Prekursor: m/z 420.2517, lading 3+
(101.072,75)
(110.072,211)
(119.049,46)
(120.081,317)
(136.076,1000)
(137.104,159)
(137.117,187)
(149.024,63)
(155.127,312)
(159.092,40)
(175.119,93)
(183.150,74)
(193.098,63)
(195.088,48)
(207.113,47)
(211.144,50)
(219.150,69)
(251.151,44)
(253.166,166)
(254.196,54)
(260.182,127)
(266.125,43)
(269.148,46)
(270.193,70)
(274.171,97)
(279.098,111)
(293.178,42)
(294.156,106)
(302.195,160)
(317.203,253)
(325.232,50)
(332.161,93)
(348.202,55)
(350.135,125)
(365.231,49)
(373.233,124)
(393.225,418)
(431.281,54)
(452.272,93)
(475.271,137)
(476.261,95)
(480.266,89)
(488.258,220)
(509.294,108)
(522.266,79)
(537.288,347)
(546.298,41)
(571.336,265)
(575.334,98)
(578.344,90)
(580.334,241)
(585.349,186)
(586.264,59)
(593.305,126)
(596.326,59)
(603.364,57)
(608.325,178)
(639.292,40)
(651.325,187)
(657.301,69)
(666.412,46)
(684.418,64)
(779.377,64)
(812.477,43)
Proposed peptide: VPLHQVPYAVK(+8.01)
Assignment confidence: confident, 99%
Formula: C54[13C]6H95N13[15N]2O14; Monoisotopic mass: 1257.7325 Da; Explained intensity: 36%; From protein: Nucleolar protein 6 (NOL6, Q9H6R4); Residues: 139-149; Organism: Homo sapiens; Measured neutral mass: 1257.733 Da; Residues the ladder does not order: P2-L3, P7-Y8
Peak labels:
imm Q	101.072
imm H	110.072
imm Y	136.076
y1-H2O	137.117
y1	155.127
y2	254.196
y5++	293.178
y3	325.232
int(PYA)	332.161
int(PLH)	348.202
y8++	475.271
int(PLHQ)	476.261
b5	575.334
y10++	580.334
y5	585.349
y6	684.418
y7	812.477

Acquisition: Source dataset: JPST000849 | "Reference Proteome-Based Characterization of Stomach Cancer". The sample was sourced from Homo sapiens. Experimental condition: strain: SNU-1; material: cells; health: stomach cancer; fraction: fraction 7. Digest: trypsin. Measured on Q Exactive (HCD).